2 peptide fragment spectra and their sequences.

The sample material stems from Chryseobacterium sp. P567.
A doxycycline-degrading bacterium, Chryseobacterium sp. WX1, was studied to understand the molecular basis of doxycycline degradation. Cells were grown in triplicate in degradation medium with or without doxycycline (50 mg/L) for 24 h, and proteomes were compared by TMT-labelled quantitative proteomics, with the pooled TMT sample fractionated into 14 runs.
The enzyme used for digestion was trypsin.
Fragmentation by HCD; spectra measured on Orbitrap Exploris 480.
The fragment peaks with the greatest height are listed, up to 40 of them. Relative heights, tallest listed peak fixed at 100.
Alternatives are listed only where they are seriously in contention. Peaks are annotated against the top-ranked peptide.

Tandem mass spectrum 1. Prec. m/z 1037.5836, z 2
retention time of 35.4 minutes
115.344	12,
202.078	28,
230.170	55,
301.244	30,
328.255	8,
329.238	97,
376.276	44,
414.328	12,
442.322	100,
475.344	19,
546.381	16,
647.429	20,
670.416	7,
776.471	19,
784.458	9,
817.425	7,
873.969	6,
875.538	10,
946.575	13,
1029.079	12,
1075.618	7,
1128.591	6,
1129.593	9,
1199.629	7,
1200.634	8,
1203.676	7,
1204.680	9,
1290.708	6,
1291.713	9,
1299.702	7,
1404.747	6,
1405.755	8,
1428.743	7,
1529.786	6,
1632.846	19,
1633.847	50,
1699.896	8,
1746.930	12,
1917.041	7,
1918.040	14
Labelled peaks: y1 (376.276), y2 (475.344), y3 (546.381), y4 (647.429), y5 (776.471), y6 (875.538), y7 (946.575), y8 (1075.618), y10 (1203.676), y11 (1290.708), y12 (1404.747), y14 (1632.846), b1 (329.238), b2 (442.322), b4 (670.416), b5 (784.458), b9 (1128.591), b10 (1199.629), a1 (301.244), a2 (414.328), prec-NH3++ (1029.079), whole tag (230.170), b10 13C (1200.634), y10 13C (1204.680), y11 13C (1291.713), y12 13C (1405.755)
Top hit: [+229.1629]-VLPMNSGAEAVETAVK[+229.1629] 99%

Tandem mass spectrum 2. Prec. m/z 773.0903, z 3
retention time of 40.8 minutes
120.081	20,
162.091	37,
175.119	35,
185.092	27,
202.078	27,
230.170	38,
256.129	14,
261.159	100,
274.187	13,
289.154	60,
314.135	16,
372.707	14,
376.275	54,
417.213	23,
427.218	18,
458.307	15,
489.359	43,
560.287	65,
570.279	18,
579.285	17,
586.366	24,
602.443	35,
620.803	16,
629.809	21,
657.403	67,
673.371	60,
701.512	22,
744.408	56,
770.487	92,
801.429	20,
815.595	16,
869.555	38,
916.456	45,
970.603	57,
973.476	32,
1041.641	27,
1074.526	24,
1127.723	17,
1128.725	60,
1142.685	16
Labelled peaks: y1 (175.119), y2 (274.187), y4 (458.307), y5 (586.366), y6 (657.403), y7 (770.487), y8 (869.555), y9 (970.603), y10 (1041.641), y11 (1142.685), b3 (560.287), b4 (673.371), b5 (744.408), b6 (801.429), b7 (916.456), b8 (973.476), b9 (1074.526), whole tag (230.170)
Top hit: [+229.1629]-TNDIAGDGTTTATVLAQAIVR 99%